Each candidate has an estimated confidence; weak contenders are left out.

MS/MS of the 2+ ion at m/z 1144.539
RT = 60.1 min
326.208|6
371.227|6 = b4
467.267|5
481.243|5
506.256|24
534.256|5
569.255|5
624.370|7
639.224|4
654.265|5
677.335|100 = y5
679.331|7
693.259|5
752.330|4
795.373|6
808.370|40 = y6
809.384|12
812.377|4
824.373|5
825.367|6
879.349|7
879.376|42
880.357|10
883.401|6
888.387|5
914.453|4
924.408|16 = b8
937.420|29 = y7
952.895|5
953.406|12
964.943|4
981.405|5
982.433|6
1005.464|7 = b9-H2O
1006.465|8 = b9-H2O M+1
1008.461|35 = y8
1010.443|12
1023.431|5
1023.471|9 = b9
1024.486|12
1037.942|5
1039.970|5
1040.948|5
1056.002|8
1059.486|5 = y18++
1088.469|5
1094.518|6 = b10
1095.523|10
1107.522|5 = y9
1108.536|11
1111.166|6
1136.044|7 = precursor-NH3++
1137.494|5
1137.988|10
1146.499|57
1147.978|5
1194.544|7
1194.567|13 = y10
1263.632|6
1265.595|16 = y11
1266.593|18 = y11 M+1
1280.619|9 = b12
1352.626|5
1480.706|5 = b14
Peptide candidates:
1) VALSEC(cam)YTVASVAEMPQNYR, probability 99%
Modifications: carbamidomethylation on C6; Chemical formula: C98H154N26O33S2; Calculated monoisotopic mass: 2287.0613 Da; Share of listed intensity explained: 45%; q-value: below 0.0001

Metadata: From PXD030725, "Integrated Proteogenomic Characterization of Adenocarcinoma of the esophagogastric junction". This sample is of Homo sapiens origin. The digest was prepared with trypsin. Recorded on autoflex.